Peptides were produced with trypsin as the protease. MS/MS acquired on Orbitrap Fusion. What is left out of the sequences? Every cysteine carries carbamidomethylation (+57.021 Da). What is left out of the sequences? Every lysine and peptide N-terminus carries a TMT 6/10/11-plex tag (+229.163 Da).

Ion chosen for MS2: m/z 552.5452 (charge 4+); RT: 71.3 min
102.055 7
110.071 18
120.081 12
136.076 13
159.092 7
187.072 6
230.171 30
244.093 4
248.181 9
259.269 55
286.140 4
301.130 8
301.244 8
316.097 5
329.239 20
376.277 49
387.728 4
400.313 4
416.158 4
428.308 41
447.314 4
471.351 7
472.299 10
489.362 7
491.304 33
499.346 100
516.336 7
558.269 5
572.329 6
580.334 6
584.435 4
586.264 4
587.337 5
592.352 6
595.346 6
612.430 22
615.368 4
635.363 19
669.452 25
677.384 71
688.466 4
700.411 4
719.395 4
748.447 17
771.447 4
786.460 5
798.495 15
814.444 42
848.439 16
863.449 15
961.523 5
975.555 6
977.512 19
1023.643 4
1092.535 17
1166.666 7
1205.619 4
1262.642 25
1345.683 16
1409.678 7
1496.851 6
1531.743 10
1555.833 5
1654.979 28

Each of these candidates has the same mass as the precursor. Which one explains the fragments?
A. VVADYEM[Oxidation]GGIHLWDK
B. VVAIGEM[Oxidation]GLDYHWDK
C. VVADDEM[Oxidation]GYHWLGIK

B, VVAIGEM[Oxidation]GLDYHWDK. b and y ions with a match: 6 for A, 15 for B and 5 for C.

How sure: 99%
What each peak is:
m/z 376.277: y1
m/z 491.304: y2
m/z 677.384: y3
m/z 814.444: y4
m/z 977.512: y5
m/z 1092.535: y6
m/z 1205.619: y7
m/z 1262.642: y8
m/z 1409.678: y9
m/z 329.239: b1
m/z 428.308: b2
m/z 499.346: b3
m/z 612.430: b4
m/z 669.452: b5
m/z 798.495: b6
m/z 1345.683: y9-CH4SO
m/z 1531.743: y11-CH4SO
m/z 1166.666: b10-CH4SO
m/z 301.244: a1
m/z 400.313: a2
m/z 471.351: a3
m/z 584.435: a4
m/z 187.072: int GE
m/z 286.140: int GLD
m/z 301.130: int YH
m/z 416.158: int DYH
m/z 102.055: imm(E)
m/z 110.071: imm(H)
m/z 136.076: imm(Y)
m/z 159.092: imm(W)
m/z 230.171: tag ion